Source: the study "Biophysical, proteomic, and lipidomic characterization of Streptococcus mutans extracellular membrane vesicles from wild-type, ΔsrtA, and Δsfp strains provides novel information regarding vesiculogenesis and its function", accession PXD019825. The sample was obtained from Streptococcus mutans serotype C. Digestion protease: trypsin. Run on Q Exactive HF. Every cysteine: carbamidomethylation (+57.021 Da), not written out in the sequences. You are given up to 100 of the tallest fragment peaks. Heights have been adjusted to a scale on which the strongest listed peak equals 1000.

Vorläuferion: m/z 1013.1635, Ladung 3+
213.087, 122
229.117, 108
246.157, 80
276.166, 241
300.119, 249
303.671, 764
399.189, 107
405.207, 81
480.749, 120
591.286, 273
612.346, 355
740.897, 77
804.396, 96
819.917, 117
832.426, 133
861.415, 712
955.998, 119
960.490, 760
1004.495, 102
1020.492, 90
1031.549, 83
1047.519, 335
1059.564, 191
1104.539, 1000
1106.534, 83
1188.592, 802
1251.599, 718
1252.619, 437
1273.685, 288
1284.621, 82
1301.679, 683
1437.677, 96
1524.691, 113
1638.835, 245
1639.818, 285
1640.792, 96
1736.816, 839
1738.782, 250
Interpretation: QRIVDGYQVELPDSWFGSVGNVWETR - 0.99
Explained intensity: 72%; Cleavages seen: 15 of 25; Protein match: Alpha-1,4 glucan phosphorylase (IGS65_001035, A0AAX1K3M9); Location: 149-174; Species: Streptococcus mutans; Observed mass: 3036.469 Da; Order taken from the database: Q1-D5, G6-Y7, P12-S14, S18-V19, N21-V22, T25-R26
Peak assignments: int. PD (213.087); int. VE (229.117); y2+ (276.166); int. PDS (300.119); y3+ (405.207); b8++ (480.749); y4+ (591.286); b5+ (612.346); y6+ (804.396); b7+ (832.426); y7+ (861.415); b8+ (960.490); y9+ (1047.519); b9+ (1059.564); y10+ (1104.539); b10+ (1188.592); y11+ (1251.599); a11+ (1273.685); b11+ (1301.679); y12+ (1437.677); y15+ (1736.816)